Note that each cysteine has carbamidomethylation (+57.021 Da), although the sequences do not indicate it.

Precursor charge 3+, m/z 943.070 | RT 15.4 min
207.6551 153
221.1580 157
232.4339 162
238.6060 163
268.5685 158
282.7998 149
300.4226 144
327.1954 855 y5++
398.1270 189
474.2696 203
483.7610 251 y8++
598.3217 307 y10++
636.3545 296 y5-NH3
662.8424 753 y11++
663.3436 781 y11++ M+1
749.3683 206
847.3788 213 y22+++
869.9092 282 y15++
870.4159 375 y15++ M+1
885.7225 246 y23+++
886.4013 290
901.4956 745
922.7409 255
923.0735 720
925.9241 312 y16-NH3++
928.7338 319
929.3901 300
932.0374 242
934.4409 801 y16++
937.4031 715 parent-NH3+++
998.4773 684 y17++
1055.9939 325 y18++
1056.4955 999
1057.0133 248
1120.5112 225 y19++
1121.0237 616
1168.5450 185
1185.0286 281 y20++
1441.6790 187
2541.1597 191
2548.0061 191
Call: (+43.01)-EDGNEEDKENQGDETQGQQPPQRR (90%)
PTMs: carbamylation on the N-terminus
Matched intensity: 52%
Protein match: Y-box-binding protein 1 (YBX1, P67809)
Position in protein: 257-280
Precursor neutral mass: 2826.188 Da
Order taken from the database: G3-N4, N10-D13, T15-Q16, G17-Q19, P20-R24

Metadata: The sample comes from Homo sapiens. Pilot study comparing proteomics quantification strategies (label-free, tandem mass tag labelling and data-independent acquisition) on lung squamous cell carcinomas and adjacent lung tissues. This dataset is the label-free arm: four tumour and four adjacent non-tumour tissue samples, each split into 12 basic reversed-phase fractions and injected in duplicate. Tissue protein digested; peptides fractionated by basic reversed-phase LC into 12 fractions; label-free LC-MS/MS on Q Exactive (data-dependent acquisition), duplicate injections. The sample: material: lung tissue; clinical group: lung squamous cell carcinoma tumor; method: label-free LC-MS/MS, Q Exactive, basic reversed-phase fractionation; fraction: bRPLC fraction 05. The protein sample was treated with trypsin for digestion. Acquired with HCD fragmentation.